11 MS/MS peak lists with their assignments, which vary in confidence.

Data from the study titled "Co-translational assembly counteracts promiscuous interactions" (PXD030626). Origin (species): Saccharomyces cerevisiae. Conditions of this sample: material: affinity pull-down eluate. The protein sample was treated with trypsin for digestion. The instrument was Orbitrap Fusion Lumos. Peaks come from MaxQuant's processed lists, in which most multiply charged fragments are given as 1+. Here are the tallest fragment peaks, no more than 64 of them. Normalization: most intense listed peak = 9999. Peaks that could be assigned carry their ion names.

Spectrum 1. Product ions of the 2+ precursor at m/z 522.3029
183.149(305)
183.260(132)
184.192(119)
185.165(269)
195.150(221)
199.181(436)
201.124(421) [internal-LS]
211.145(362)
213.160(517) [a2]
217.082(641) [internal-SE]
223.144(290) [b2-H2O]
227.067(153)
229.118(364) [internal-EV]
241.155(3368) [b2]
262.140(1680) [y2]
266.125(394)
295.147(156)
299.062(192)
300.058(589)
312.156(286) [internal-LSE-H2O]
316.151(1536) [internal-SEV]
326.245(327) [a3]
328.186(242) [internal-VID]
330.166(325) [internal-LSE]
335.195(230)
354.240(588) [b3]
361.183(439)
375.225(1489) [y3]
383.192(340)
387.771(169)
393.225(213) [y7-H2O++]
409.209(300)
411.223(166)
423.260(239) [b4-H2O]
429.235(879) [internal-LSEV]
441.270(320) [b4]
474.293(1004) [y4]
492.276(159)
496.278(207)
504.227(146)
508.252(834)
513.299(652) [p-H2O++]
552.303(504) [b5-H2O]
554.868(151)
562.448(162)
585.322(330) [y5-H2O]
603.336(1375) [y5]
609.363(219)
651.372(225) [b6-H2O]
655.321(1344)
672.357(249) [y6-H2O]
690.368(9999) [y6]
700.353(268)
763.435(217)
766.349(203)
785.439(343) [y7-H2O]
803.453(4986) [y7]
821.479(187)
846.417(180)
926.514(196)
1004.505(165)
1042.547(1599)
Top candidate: (fo)-VLLSEVIDK [moderate]
Observed mass: 1042.591 Da

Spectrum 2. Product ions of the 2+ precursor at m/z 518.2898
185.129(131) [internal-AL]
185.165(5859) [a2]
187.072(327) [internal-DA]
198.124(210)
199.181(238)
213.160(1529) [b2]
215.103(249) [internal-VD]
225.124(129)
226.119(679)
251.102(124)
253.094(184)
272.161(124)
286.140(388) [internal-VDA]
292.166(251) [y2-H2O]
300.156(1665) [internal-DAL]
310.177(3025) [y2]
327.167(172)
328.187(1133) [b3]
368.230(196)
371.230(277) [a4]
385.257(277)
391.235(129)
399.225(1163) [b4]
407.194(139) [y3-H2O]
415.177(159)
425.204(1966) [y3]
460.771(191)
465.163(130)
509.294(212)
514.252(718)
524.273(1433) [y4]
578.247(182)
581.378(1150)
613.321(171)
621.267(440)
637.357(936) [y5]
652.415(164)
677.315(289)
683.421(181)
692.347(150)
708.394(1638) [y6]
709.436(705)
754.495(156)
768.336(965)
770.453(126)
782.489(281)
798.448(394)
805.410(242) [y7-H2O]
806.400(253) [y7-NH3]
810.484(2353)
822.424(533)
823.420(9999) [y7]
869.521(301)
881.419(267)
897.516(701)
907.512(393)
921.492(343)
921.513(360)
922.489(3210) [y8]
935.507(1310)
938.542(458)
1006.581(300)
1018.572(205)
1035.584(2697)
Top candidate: IVDALVDYK [very strong]
Formula: C48H78N10O15
Share of listed intensity explained: 65%
Observed mass: 1034.565 Da
Order not shown by the fragments: Y8-K9

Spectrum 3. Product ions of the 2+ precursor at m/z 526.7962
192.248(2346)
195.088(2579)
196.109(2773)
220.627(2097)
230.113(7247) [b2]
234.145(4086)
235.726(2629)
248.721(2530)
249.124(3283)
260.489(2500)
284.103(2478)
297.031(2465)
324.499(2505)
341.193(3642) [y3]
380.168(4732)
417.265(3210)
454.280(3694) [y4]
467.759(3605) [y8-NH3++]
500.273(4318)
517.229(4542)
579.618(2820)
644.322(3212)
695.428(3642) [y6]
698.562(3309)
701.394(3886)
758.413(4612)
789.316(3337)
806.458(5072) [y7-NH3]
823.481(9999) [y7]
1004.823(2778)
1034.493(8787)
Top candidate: TQQQLIGHK [very strong]
Formula: C45H77N15O14
Share of listed intensity explained: 31%
Observed mass: 1051.578 Da
Order not shown by the fragments: T1-Q2, Q4-L5, G7-K9

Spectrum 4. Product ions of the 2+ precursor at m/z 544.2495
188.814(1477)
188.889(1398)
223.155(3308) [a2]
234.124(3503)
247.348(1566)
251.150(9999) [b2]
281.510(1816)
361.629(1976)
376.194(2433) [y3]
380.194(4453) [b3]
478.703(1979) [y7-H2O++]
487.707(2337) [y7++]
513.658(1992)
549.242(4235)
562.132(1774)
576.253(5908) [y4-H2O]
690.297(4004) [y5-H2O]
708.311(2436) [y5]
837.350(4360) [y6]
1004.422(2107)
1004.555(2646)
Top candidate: LHENW(diox)NSR [strong]
Formula: C45H66N16O16
Share of listed intensity explained: 63%
Observed mass: 1086.484 Da
Order not shown by the fragments: N4-W5, N6-R8

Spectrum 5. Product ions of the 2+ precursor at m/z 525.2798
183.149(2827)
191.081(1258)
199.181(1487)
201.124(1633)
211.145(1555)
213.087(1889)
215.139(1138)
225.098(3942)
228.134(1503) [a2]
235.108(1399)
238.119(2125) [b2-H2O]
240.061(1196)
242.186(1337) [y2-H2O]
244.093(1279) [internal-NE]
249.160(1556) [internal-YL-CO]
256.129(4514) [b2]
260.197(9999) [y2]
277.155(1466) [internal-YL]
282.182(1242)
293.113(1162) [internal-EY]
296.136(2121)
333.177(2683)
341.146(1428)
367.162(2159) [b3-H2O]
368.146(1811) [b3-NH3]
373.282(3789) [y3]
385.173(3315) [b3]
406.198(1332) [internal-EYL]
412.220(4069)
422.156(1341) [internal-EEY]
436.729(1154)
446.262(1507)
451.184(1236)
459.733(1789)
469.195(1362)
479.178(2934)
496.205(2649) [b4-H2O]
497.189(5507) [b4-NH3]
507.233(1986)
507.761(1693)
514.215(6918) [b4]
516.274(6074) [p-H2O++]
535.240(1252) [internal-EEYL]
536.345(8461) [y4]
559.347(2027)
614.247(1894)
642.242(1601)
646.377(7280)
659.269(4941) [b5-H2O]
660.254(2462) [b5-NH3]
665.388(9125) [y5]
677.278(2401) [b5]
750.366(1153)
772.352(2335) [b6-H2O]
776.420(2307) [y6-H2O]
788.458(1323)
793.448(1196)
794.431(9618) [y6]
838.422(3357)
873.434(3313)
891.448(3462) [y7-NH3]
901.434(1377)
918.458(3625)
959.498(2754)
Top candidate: (fo)-LNEEYLIK [strong]
Formula: C48H76N10O16
Share of listed intensity explained: 59%
Observed mass: 1048.545 Da
Order not shown by the fragments: L1-N2, I7-K8

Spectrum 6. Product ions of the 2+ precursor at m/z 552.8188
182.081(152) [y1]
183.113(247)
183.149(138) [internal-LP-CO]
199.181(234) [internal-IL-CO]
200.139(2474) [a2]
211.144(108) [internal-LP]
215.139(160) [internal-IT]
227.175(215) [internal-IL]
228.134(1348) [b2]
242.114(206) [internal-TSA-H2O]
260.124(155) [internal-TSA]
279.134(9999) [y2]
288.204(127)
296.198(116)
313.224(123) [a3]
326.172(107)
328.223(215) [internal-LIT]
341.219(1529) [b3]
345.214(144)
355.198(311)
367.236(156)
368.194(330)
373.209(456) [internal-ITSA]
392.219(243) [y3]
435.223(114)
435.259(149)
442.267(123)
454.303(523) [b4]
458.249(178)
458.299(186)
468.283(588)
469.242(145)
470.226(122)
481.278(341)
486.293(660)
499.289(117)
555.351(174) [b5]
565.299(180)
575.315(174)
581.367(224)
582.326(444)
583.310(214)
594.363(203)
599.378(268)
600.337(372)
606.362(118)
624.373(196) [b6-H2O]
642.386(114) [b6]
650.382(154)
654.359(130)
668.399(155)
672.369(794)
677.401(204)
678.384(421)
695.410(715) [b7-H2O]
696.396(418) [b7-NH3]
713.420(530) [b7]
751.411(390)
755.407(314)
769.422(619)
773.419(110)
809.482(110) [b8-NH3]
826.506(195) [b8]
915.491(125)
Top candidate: NILITSALPY [very strong]
Formula: C52H85N11O15
Share of listed intensity explained: 68%
Observed mass: 1103.623 Da
Order not shown by the fragments: N1-I2

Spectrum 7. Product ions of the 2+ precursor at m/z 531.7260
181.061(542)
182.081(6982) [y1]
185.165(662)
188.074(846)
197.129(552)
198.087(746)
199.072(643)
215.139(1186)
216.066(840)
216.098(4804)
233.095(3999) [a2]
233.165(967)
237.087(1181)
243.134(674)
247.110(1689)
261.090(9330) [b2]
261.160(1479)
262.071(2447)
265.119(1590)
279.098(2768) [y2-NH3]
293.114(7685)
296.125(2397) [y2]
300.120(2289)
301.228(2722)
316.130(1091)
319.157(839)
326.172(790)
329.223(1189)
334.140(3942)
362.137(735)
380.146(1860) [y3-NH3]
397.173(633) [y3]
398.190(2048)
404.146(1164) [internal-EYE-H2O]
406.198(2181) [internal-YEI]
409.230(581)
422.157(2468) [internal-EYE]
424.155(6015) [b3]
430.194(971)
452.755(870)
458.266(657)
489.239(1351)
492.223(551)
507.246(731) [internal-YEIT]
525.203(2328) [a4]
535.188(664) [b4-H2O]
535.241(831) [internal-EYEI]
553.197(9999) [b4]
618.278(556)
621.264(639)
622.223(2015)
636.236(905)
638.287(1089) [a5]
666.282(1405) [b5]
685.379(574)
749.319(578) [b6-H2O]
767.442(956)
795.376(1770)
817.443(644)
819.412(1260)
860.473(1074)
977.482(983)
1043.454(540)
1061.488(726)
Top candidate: MEYEITNY [very strong]
Formula: C47H67N9O17S
Share of listed intensity explained: 48%
Observed mass: 1061.437 Da
Order not shown by the fragments: M1-E2

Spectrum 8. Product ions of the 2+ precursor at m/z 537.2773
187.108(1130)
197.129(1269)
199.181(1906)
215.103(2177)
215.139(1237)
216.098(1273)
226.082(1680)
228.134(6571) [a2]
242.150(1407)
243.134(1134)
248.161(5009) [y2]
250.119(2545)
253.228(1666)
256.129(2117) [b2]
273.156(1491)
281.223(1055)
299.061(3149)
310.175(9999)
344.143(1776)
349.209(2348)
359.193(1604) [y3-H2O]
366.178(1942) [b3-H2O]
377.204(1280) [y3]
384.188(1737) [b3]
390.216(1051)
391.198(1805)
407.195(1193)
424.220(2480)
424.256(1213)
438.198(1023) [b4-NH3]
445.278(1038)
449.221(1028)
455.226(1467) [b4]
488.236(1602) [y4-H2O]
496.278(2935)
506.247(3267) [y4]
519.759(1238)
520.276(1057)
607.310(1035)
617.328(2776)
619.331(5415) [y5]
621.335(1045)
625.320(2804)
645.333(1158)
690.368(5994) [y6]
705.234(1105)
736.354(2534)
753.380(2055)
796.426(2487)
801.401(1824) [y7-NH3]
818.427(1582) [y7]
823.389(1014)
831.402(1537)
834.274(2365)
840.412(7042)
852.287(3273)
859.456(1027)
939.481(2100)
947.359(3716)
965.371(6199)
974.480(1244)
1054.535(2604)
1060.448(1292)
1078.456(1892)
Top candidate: (fo)-LNQALEETK [strong]
Formula: C45H76N12O18
Share of listed intensity explained: 29%
Observed mass: 1072.540 Da
Order not shown by the fragments: L1-N2, T8-K9

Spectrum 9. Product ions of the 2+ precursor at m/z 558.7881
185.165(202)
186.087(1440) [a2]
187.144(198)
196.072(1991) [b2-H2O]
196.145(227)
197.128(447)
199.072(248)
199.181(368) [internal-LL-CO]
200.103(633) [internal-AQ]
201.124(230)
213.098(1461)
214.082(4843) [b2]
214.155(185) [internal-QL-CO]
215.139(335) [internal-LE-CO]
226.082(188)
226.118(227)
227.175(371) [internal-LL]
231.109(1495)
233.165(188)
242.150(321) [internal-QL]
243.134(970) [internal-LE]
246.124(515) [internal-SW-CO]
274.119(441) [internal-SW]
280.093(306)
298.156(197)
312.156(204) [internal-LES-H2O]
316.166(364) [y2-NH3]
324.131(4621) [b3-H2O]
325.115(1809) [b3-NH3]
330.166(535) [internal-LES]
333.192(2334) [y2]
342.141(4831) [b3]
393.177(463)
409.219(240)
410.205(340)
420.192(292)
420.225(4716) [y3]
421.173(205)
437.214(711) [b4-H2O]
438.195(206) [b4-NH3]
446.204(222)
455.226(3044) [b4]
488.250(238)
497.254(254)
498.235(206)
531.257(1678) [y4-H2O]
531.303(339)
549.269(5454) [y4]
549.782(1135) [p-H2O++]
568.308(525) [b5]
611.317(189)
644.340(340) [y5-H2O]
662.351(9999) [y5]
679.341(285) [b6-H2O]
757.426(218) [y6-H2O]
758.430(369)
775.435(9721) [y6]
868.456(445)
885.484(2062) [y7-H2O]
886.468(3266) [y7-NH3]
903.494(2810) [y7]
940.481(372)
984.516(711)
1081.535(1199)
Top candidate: (fo)-NAQLLESWK [moderate]
Observed mass: 1115.562 Da

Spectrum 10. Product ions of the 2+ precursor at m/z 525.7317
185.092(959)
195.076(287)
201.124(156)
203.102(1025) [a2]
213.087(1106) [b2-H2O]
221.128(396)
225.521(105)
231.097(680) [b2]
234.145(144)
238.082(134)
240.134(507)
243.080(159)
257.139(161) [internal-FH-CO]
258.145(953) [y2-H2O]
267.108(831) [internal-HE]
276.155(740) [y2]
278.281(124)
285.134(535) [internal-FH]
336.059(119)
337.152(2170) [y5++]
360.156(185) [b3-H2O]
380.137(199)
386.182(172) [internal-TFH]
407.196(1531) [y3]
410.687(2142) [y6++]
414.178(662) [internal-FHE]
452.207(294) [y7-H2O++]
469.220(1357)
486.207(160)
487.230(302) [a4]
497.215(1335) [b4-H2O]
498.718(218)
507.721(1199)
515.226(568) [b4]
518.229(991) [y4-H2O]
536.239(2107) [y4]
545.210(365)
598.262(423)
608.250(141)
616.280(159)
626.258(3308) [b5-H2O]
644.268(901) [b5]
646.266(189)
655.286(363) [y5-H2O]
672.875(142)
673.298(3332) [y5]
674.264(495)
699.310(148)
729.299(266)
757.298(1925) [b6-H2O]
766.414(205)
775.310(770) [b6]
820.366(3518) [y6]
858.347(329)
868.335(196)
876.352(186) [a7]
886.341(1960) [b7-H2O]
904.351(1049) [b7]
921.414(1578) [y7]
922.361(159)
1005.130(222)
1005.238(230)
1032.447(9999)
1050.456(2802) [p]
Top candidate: ETFHEMEK [very strong]
Formula: C45H67N11O16S
Share of listed intensity explained: 67%
Observed mass: 1049.449 Da
Order not shown by the fragments: none

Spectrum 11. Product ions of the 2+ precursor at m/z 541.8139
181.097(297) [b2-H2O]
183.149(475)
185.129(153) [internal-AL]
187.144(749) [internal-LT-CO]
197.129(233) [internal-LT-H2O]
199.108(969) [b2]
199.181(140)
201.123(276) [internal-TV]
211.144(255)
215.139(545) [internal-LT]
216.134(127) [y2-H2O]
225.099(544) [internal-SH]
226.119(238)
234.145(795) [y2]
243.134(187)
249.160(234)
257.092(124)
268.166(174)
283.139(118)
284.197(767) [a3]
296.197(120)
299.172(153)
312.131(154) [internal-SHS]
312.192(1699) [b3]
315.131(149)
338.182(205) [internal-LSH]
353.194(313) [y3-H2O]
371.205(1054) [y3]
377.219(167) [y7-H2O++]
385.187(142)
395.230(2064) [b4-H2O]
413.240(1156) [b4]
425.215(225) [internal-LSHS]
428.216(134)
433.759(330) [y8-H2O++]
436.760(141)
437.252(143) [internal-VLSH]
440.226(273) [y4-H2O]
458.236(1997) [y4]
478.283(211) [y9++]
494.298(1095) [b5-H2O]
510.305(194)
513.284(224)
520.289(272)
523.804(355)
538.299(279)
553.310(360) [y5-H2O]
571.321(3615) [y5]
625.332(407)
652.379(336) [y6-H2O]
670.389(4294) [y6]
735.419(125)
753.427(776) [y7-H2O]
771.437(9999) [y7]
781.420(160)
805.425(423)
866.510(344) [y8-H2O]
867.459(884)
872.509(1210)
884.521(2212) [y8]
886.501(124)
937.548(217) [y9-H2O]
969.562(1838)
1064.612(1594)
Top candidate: (fo)-VALTVLSHSK [strong]
Formula: C48H83N13O15
Share of listed intensity explained: 78%
Observed mass: 1081.613 Da
Order not shown by the fragments: S9-K10